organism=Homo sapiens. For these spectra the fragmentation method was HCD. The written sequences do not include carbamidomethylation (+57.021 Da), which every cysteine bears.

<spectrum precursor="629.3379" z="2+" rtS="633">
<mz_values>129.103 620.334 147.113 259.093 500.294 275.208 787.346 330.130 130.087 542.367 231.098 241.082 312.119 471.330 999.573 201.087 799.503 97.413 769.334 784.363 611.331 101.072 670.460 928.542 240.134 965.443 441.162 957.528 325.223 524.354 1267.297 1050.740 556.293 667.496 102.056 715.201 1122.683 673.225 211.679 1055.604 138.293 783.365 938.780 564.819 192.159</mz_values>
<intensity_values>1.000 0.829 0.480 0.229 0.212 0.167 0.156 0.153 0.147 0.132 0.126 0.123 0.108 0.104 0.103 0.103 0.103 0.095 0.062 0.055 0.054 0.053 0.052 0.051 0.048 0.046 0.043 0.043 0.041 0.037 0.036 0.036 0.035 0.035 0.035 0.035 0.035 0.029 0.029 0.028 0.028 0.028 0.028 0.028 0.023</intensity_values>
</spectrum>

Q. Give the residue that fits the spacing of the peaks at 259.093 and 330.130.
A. Delta = 71.037; match: alanine (A) (residue mass 71.037).

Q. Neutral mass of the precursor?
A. 1256.661 Da, which is the difference m/z − 1.00728 multiplied by 2.

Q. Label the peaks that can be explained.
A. y1 +K at 147.113, y2 +K at 275.208, y4 +PV at 471.330, y5 +A at 542.367, y6 +K at 670.460, y7 +E at 799.503, y8 +E at 928.542, y9 +A at 999.573, y9^2+ at 500.294, y10^2+ +E at 564.819, b2 +EE at 259.093, b3 +A at 330.130, b7 at 787.346, b10^2+ +PVK at 556.293, y1-H2O at 129.103, y1-NH3 at 130.087, b2-H2O at 241.082, b3-H2O at 312.119, b4-H2O at 441.162, b7-H2O at 769.334, a1 at 102.056, a2 at 231.098, precursor-H2O^2+ at 620.334, internal EA at 201.087, internal PVK at 325.223

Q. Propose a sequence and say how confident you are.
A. EEAEEKAPVKK - high

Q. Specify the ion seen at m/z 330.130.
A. mz=330.130; ion=b3; description=the first 3 residues (EEA), charge 1+

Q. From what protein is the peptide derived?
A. Nucleophosmin (NPM1, P06748), residues 184 to 194.

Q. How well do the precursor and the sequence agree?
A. The theoretical m/z is 629.3379, which gives an error of 0.0 ppm.

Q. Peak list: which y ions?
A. y1, y2, y4, y5, y6, y7, y8, y9 and y10.